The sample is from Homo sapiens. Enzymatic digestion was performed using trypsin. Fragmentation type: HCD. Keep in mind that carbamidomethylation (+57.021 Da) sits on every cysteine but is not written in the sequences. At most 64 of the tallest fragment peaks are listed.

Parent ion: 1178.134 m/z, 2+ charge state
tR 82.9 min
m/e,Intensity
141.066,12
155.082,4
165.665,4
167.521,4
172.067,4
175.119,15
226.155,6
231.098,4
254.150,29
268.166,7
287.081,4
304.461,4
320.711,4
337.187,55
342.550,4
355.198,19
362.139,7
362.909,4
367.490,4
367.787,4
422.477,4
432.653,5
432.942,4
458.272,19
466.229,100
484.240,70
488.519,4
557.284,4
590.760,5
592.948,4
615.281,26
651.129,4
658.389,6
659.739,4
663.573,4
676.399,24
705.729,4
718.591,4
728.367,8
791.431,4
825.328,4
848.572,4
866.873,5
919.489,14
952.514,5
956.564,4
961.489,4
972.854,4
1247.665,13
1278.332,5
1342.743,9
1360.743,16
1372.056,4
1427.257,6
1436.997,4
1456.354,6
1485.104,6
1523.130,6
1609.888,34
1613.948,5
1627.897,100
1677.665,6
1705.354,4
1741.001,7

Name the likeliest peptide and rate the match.
(+43.01)-PITEMLPGILSQLGADSLTSLR (0.99)

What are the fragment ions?
141.07 b1; 155.08 internal PG; 175.12 y1; 226.16 a2; 231.10 internal TE; 254.15 b2; 268.17 internal LPG; 337.19 b3-H2O; 355.20 b3; 362.14 internal TEM; 458.27 y4-H2O; 466.23 b4-H2O; 484.24 b4; 615.28 b5; 658.39 y6-H2O; 676.40 y6; 728.37 b6; 791.43 y7; 919.49 y9; 1247.67 y12; 1342.74 y13-H2O; 1360.74 y13; 1609.89 y16-H2O; 1627.90 y16; 1741.00 y17